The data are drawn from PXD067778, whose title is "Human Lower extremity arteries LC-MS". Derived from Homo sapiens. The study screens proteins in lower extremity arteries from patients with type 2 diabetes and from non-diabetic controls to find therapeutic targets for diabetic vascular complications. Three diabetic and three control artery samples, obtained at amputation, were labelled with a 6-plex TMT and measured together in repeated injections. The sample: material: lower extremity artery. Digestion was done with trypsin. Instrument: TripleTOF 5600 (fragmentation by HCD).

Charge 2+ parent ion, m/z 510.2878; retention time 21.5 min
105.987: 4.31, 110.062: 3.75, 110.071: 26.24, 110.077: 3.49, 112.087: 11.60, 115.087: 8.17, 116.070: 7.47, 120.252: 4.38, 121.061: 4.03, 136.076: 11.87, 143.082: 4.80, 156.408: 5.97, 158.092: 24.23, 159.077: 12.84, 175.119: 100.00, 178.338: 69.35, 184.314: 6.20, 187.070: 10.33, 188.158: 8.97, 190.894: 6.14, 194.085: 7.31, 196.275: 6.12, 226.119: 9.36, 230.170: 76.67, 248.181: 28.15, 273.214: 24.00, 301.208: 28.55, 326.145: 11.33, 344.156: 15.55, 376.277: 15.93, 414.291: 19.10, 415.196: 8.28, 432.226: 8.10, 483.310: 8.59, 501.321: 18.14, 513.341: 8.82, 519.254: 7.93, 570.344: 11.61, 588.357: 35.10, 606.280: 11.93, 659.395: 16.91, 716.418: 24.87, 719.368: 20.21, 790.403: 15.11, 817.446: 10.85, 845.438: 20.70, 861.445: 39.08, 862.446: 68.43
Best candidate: (tmt)-ALSSAGER
Est. probability: 99%
Not ruled out: none
Elemental formula: C39[13C]4H75N12[15N]O15
Precursor mass error: +0.0 ppm
Explained intensity: 54%
Backbone bonds with an ion: 7 of 7
Observed mass: 1018.561 Da
Peak identities: y1 at 175.119, whole tag at 230.170, b4 at 588.357, b1 at 301.208, b6 at 716.418, y1-NH3 at 158.092, a1 at 273.214, y7 at 719.368, b2 at 414.291, b3 at 501.321, b5 at 659.395, y3-NH3 at 344.156, int SA at 159.077, y6 at 606.280, b4-H2O at 570.344, Imm-R-NH3 at 112.087, int GE at 187.070, b3-H2O at 483.310, y4-NH3 at 415.196, y4 at 432.226, y5 at 519.254